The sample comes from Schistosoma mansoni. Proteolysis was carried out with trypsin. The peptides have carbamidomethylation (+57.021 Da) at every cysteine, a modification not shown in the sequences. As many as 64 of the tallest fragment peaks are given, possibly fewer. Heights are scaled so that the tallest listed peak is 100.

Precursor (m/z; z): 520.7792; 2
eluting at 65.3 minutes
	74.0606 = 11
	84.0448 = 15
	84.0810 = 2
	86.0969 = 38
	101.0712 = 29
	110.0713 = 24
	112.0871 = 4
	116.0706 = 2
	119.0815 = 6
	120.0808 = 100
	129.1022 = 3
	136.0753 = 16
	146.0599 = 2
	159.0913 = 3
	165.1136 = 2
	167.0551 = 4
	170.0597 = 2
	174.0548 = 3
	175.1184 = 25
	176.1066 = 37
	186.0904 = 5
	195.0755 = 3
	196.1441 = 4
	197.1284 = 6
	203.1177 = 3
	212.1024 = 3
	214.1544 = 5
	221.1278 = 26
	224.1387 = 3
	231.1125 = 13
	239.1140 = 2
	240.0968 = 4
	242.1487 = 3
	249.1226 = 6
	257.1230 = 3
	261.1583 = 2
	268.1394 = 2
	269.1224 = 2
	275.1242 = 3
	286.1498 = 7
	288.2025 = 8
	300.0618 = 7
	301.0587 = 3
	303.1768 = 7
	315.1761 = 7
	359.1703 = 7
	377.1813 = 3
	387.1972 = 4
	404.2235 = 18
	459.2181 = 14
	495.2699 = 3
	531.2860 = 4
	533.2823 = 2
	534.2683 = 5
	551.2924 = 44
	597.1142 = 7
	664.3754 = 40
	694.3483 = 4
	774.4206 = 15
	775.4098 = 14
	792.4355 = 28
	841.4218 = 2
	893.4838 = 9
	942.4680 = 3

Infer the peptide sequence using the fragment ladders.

The precursor's neutral mass is 1039.544 Da, given m/z 520.7792 and charge 2+.

The y-ion series, read from the C-terminus, with a start of 19.018 (water plus a proton):
y1 175.1184: +156.1006 = R
y2 303.1768: +128.0584 = Q
y3 404.2235: +101.0467 = T
y4 551.2924: +147.0689 = F
y5 664.3754: +113.0830 = L/I
y6 792.4355: +128.0601 = Q
y7 893.4838: +101.0483 = T
Step from the final y ion to the whole peptide (MH+): 147.07 = F

In the b series, reading runs from the N-terminus and begins at a proton (1.007):
b2 249.1226: +248.1153 = perhaps F + T (order unknown)
b3 377.1813: +128.0587 = Q

FTQLFTQR matches; calculated mass 1039.545 Da. The ladders do not distinguish L from I.

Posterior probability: 99%
Annotation: 74.0606 Imm-T, 84.0448 Imm-Q-NH3, 86.0969 Imm-L/I, 101.0712 Imm-Q, 112.0871 Imm-R-NH3, 120.0808 Imm-F, 175.1184 y1, 214.1544 int. QL-CO, 221.1278 a2, 231.1125 b2-H2O, 242.1487 int. QL, 249.1226 b2, 261.1583 int. LF, 286.1498 y2-NH3, 303.1768 y2, 359.1703 b3-H2O, 377.1813 b3, 387.1972 y3-NH3, 404.2235 y3, 533.2823 y4-H2O, 534.2683 y4-NH3, 551.2924 y4, 664.3754 y5, 774.4206 y6-H2O, 775.4098 y6-NH3, 792.4355 y6, 893.4838 y7